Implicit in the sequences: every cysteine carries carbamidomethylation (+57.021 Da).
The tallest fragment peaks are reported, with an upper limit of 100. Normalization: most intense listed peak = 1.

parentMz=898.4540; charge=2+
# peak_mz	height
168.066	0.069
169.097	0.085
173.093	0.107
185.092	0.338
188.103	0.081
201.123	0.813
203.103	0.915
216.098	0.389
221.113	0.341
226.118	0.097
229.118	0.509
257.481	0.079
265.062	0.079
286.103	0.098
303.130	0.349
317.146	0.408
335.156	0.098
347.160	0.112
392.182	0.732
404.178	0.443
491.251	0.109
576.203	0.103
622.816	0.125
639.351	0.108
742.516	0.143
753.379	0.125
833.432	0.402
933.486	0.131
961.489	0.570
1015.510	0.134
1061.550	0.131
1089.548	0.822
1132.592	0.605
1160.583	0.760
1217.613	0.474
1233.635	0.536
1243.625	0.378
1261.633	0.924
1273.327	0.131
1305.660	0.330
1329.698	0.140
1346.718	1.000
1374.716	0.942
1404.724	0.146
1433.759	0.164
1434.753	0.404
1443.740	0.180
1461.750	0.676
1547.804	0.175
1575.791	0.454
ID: DIYVWRGAQATLSNTT
Estimated probability: 99%
Close rivals: none found
Chemical formula: C79H122N22O26
Theoretical neutral mass: 1794.8901 Da
Intensity explained: 83%
Backbone bonds with an ion: 11 of 15
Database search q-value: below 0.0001
Taxon: Mus musculus
Order not fixed by the main ion series: D1-I2, W5-R6, G7-A8
Marked peaks: 173.09: internal AT, 188.10: internal NT-CO, 201.12: a2, 203.10: y2-H2O, 216.10: internal NT, 221.11: y2, 229.12: b2, 303.13: internal SNT, 317.15: y3-H2O, 335.16: y3, 392.18: b3, 404.18: y4-H2O, 491.25: b4, 833.43: b6, 961.49: b8, 1061.55: a9, 1089.55: b9, 1132.59: a10, 1160.58: b10, 1233.64: a11, 1243.63: b11-H2O, 1261.63: b11, 1305.66: y12, 1346.72: a12, 1374.72: b12, 1404.72: y13, 1433.76: a13, 1443.74: b13-H2O, 1461.75: b13, 1547.80: a14, 1575.79: b14

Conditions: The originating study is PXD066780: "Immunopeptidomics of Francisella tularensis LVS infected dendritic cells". Digestion protocol: none (no protease). Instrument | Q Exactive.